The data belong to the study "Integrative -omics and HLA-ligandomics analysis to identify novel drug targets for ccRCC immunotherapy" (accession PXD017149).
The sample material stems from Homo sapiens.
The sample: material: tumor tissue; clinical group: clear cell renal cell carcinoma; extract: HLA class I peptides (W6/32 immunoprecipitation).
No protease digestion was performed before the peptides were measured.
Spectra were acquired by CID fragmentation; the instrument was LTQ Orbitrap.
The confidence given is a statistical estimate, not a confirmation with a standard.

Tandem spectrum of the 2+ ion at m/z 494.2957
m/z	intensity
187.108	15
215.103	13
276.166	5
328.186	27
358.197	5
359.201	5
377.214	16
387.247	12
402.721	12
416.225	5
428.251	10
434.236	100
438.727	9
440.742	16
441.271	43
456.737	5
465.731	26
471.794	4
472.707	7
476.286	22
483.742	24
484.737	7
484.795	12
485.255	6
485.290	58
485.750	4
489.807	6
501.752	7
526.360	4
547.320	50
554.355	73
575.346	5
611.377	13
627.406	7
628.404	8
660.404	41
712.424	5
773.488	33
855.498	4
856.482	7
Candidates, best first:
* DVILIGTTR (prob. 0.99)
Mods: none
Calculated mass: 986.5760 Da
Cleavages seen: 6 of 8
From protein: Echinoderm microtubule-associated protein-like 1 (EML1, O00423)
Residues: 515-523
Organism: Homo sapiens
Order taken from the database: D1-V2, T8-R9
Assignments: y2 276.166, y3 377.214, y4 434.236, y5 547.320, y6 660.404, y7 773.488, y7^2 387.247, b2 215.103, b3 328.186, b4 441.271, b5 554.355, b6 611.377, b7 712.424, y3-18 359.201, y4-18 416.225, a2 187.108, a5 526.360, precursor-18^2 485.290